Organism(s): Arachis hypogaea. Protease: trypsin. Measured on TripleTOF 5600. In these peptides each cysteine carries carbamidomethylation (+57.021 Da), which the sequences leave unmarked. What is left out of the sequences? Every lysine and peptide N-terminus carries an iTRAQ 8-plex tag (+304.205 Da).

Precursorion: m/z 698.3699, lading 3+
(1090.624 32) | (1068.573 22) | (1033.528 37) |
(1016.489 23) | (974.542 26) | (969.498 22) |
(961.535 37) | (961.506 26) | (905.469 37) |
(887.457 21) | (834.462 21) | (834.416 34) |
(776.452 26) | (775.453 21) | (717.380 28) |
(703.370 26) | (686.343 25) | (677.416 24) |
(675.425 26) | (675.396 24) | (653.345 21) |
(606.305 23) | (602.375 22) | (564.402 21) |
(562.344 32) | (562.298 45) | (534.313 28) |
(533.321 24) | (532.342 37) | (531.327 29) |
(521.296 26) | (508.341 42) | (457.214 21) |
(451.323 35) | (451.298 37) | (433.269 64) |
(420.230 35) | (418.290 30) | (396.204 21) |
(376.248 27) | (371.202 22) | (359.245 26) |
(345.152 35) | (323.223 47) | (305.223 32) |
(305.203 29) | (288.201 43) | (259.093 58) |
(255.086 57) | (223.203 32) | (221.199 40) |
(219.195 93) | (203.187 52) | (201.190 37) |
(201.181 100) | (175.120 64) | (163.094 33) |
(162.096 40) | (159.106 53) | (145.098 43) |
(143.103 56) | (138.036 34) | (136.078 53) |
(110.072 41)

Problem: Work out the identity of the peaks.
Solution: 175.120 is y1, 359.245 is y3, 703.370 is y6, 834.416 is y7, 905.469 is y8, 1033.528 is y9, 433.269 is b1, 675.396 is b3, 776.452 is b4, 961.535 is b6, 686.343 is y6-NH3, 887.457 is y8-H2O, 1016.489 is y9-NH3, 534.313 is a2

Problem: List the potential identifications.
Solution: QELTGQVQAMTQDLAR
Posterior probability: 99%

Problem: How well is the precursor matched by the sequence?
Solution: That is an error of -0.5 ppm, since the calculated m/z is 698.3703.